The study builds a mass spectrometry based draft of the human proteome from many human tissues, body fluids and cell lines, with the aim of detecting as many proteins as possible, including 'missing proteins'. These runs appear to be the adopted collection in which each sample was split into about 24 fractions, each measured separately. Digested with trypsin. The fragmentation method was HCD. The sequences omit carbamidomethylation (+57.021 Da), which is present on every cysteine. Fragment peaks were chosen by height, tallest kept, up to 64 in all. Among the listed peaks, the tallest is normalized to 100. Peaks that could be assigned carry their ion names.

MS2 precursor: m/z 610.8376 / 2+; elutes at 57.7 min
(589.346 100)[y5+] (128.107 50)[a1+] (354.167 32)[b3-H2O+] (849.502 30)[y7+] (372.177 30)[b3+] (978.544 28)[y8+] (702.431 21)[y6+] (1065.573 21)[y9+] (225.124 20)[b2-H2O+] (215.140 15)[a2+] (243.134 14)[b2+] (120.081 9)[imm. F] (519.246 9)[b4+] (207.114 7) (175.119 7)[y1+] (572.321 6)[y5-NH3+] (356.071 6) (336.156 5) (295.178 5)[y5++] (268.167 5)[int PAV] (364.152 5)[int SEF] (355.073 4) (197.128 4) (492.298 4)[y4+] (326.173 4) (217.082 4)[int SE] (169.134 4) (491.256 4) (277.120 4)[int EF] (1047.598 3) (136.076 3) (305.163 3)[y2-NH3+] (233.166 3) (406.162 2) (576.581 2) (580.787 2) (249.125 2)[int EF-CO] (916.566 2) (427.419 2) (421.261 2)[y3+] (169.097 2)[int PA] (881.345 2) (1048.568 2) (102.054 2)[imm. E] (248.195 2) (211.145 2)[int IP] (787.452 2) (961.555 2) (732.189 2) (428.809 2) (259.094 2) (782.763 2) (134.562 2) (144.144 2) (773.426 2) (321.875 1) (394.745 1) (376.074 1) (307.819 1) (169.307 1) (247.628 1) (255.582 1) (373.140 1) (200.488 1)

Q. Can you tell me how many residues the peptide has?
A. 10 residues.

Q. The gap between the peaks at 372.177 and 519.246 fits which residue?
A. Subtraction gives 147.069, which matches the residue mass of phenylalanine (F) (147.068).

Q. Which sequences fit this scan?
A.
#1 [Acetyl]-LSEFIPAVFR - 99%

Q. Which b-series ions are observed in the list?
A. b2, b3 and b4.

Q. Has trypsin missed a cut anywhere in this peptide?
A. Zero missed sites.

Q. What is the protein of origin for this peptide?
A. WASH complex subunit 5 (WASHC5, Q12768), residues 32 to 41.